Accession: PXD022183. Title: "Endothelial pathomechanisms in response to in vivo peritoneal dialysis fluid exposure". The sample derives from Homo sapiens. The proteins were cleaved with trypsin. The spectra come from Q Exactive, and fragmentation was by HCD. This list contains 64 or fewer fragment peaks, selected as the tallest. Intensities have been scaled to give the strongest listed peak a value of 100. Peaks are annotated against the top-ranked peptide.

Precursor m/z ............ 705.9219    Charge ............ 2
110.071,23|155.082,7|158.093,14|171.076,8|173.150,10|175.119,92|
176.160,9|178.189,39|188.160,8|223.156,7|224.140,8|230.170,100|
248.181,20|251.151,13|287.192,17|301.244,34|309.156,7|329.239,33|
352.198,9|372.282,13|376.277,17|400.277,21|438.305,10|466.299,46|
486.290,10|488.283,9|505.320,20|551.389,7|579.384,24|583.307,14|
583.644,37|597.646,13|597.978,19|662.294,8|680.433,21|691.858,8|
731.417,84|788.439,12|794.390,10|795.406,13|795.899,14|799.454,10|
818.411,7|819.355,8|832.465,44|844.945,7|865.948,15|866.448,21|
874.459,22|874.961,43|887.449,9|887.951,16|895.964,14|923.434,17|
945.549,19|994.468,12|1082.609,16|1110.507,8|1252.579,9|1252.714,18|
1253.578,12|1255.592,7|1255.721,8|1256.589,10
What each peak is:
376.277	y1
505.320	y2
731.417	y4
832.465	y5
945.549	y6
1082.609	y7
329.239	b1
466.299	b2
579.384	b3
680.433	b4
301.244	a1
438.305	a2
551.389	a3
352.198	int. HLT
110.071	immonium H
230.170	whole tag
Matches:
* (tmt)-VHLTPEEK(tmt)	0.99
Modified residues: a TMT 6/10/11-plex tag on the N-terminus and a TMT 6/10/11-plex tag on K8 | Chemical formula: C58[13C]8H109N13[15N]2O18 | Theoretical neutral mass: 1409.8284 Da | Cleavages seen: 6 of 7 | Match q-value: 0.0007